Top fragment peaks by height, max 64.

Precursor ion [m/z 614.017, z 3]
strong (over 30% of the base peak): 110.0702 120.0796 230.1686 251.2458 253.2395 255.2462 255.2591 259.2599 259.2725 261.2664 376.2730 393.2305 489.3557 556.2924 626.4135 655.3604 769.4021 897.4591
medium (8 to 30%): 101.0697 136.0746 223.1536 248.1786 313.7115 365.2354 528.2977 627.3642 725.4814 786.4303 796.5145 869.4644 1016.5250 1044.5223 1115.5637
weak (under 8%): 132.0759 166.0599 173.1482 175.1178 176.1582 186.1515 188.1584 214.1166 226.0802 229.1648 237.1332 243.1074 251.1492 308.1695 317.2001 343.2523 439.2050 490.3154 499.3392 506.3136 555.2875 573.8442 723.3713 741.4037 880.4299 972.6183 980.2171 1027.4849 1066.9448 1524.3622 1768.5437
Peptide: (+229.16)-YYVNQFAVHIK(+229.16)
Est. probability: 99%
Calculated mass: 1839.0449 Da
Intensity explained: 65%
Source protein: Proprotein convertase subtilisin/kexin type 5 (MGAL_10B076407, A0A8B6DSJ3)
Location: 5-15
Protein's organism: Mytilus galloprovincialis
Cleavage: one end was not made by the enzyme
Order taken from the database: none
Ions assigned: imm. Q at 101.0697, imm. H at 110.0702, imm. F at 120.0796, imm. Y at 136.0746, internal VN at 214.1166, internal HI-CO at 223.1536, tag ion at 230.1686, internal VH at 237.1332, internal NQ at 243.1074, internal HI at 251.1492, internal AVH at 308.1695, y_3++ at 313.7115, a_1+ at 365.2354, y_1+ at 376.2730, b_1+ at 393.2305, y_2+ at 489.3557, a_2+ at 528.2977, b_2+ at 556.2924, y_3+ at 626.4135, a_3+ at 627.3642, b_3+ at 655.3604, y_4+ at 725.4814, a_4+ at 741.4037, b_4+ at 769.4021, y_5+ at 796.5145, a_5+ at 869.4644, b_5-NH3+ at 880.4299, b_5+ at 897.4591, b_6+ at 1044.5223, b_7+ at 1115.5637

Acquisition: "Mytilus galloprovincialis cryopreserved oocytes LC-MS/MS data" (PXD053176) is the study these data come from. Sampled organism(s): Mytilus galloprovincialis. The sample: material: oocytes; multiplexed conditions: seawater control, DMSO 1.5 M, ethylene glycol 1.5 M, each cryoprotectant with flash freezing or monitored slow freezing; fraction: 7. Peptides were generated by digestion with trypsin. Recorded on LTQ Orbitrap Elite.